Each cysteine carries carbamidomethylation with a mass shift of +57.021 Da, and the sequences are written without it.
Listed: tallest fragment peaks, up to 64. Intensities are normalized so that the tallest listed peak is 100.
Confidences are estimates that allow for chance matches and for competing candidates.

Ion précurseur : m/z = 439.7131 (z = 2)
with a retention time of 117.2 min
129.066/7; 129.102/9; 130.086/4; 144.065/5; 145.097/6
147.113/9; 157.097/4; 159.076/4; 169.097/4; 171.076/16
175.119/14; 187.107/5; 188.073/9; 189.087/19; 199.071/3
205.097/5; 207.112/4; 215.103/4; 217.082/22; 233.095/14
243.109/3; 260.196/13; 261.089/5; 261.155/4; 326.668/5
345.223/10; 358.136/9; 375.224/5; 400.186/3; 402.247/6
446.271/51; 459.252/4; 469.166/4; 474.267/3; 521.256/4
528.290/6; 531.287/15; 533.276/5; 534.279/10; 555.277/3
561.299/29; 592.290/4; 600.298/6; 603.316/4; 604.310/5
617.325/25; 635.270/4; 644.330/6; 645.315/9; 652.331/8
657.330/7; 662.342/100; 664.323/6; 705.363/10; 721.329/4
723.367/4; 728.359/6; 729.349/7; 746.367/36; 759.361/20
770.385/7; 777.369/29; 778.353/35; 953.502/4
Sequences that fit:
1. TDTDTGLR | 99%
Molecular formula: C34H59N11O16
Precursor error: -2.8 ppm
Matched intensity: 45%
Bond coverage: 6 of 7
Measured neutral mass: 877.412 Da
Termini: one end was not made by the enzyme
Order not fixed by the main ion series: G6-L7
Peak identities:
ion	m/z
TG internal	159.076
y1+	175.119
a2+	189.087
b2-H2O+	199.071
b2+	217.082
y3+	345.223
y4+	446.271
y5+	561.299
y6-H2O+	644.330
y6-NH3+	645.315
y6+	662.342
y7-H2O+	759.361
y7+	777.369

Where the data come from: Species of origin: Schaalia odontolytica. The sample: material: cell wall; medium: brain heart infusion (BHI) broth; time: 24 h growth; extract: mutanolysin-released cell wall proteins. Cleaved with trypsin. The peptides were measured on Orbitrap Fusion.